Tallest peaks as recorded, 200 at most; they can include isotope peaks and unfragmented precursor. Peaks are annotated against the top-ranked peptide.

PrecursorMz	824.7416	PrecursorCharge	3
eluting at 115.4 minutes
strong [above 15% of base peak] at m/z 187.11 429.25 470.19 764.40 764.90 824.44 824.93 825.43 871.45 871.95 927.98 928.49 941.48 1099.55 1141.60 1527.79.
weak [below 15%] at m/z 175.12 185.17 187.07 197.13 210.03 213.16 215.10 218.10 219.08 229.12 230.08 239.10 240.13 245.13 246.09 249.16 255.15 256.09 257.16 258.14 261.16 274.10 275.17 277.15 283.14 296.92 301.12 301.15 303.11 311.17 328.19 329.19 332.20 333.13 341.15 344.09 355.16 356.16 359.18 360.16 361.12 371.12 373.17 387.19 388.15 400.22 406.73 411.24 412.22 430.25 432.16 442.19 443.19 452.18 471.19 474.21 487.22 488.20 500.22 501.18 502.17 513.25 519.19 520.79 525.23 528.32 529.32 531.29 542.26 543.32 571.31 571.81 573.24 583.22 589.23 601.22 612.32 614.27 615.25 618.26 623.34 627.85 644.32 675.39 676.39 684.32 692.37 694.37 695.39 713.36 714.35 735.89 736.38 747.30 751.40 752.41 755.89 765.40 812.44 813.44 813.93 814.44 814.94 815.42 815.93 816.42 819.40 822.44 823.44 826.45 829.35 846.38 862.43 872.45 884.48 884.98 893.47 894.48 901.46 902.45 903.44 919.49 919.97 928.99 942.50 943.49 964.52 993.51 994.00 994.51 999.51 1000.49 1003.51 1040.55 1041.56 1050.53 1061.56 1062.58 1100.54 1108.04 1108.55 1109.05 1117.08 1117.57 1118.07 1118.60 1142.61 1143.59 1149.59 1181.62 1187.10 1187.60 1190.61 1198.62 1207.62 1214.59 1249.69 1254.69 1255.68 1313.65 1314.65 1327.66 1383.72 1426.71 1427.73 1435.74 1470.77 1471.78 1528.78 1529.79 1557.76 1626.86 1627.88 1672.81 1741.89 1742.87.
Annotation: 275.17 y2 +QK, 332.20 y3 +G, 429.25 y4 +P, 528.32 y5 +V, 675.39 y6 +F, 812.44 y7 +H, 406.73 y7++, 941.48 y8 +E, 1040.55 y9 +V, 520.79 y9++, 1141.60 y10 +T, 571.31 y10++, 1254.69 y11 +I, 627.85 y11++, 1383.72 y12 +E, 692.37 y12++, 1470.77 y13 +S, 735.89 y13++, 1527.79 y14 +G, 764.40 y14++, 1626.86 y15 +V, 813.93 y15++, 1741.89 y16 +D, 871.45 y16++, 927.98 y17++ +L, 993.51 y18++ +M, 1050.53 y19++ +N, 1108.04 y20++ +D, 187.11 b2 +VS, 258.14 b3 +A, 373.17 b4 +D, 487.22 b5 +N, 618.26 b6 +M, 846.38 b8 +LD, 1099.55 b21++, 257.16 y2-H2O, 411.24 y4-H2O, 412.22 y4-NH3, 755.89 y14-NH3++, 862.43 y16-H2O++, 919.49 y17-NH3++, 240.13 b3-H2O, 355.16 b4-H2O, 470.19 b5-NH3, 601.22 b6-NH3, 829.35 b8-NH3, 187.07 int(AD), 197.13 int(VP), 215.10 int(DV), 218.10 int(NM-CO), 229.12 int(LD), 230.08 int(DN), 245.13 int(ML), 246.09 int(NM), 256.09 int(SAD-H2O), 274.10 int(SAD), 283.14 int(PGQ), 301.12 int(ADN), 328.19 int(LDV), 359.18 int(NML), 360.16 int(MLD), 361.12 int(DNM), 387.19 int(GSEI), 388.15 int(SADN), 432.16 int(ADNM), 474.21 int(DNML), 513.25 int(VEHF), 430.25 y4 isotope, 471.19 b5-NH3 isotope, 529.32 y5 isotope, 571.81 y10++ isotope, 736.38 y13++ isotope, 764.90 y14++ isotope, 765.40 y14++ 2nd isotope, 813.44 y7 isotope, 814.44 y15++ isotope, 814.94 y15++ 2nd isotope, 871.95 y16++ isotope, 872.45 y16++ 2nd isotope, 928.49 y17++ isotope, 928.99 y17++ 2nd isotope, 942.50 y8 isotope, 943.49 y8 2nd isotope, 1041.56 y9 isotope, 1142.61 y10 isotope, 1471.78 y13 isotope, 1528.78 y14 isotope, 1529.79 y14 2nd isotope
Best hit: VSADNMLDVGSEITVEHFVPGQK
Match confidence: 99%
Theoretical neutral mass: 2471.2002 Da
Share of listed intensity explained: 63%
Backbone bonds with an ion: 20 of 22
Neutral mass: 2471.203 Da
Order not shown by the fragments: V1-S2, Q22-K23

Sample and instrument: The peptides come from proteins digested with trypsin. Spectrometer: Q Exactive.